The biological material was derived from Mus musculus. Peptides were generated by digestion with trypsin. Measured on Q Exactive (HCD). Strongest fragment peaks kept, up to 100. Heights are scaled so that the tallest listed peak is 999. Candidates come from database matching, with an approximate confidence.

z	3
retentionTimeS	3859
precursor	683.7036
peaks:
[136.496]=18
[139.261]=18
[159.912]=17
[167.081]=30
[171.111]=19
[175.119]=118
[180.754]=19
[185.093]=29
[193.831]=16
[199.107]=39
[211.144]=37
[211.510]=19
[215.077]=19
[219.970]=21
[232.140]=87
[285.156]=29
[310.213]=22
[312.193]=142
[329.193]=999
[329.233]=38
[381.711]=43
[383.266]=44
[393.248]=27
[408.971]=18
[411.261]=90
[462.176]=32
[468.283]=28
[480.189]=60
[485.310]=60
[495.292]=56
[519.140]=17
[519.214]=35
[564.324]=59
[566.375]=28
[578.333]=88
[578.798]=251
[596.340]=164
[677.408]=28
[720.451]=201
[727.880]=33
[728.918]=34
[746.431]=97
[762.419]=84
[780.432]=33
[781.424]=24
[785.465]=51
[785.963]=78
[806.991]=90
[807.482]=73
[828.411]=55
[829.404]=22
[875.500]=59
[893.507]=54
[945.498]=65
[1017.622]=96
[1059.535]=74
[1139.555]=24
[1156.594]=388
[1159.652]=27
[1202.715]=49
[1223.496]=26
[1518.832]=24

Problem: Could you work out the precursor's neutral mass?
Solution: Mass (neutral) 2048.089 Da, computed as (m/z − 1.00728) × 3.

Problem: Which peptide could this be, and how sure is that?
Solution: TPIVGQPSIPGGPVRLC[Trioxidation]PGR
Estimated probability: 0.90

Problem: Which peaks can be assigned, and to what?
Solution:
ion	m/z
int(PS-H2O)	167.081
a2	171.111
y1	175.119
int(PS)	185.093
b2	199.107
int(PI)	211.144
y2	232.140
int(VGQ)	285.156
int(PIV)	310.213
b3	312.193
y3	329.193
a4	383.266
b4-H2O	393.248
b4	411.261
y4-H2O	462.176
b5	468.283
y4	480.189
int(PIVGQ)	495.292
int(PGGPVR)	564.324
b6-H2O	578.333
y11^2	578.798
b6	596.340
b15^2	728.918
b8-H2O	762.419
b8	780.432
b16^2	785.465
b16^2 13C	785.963
b9-H2O	875.500
b9	893.507
y8	945.498
y10	1059.535
y11-NH3	1139.555
y11	1156.594

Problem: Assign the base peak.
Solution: m/z 329.193 is labelled y3, which refers to the last 3 residues (PGR), charge 1+.

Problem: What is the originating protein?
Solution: Alpha-2-HS-glycoprotein (AHSG, P12763, Bos taurus), residues 334 to 353.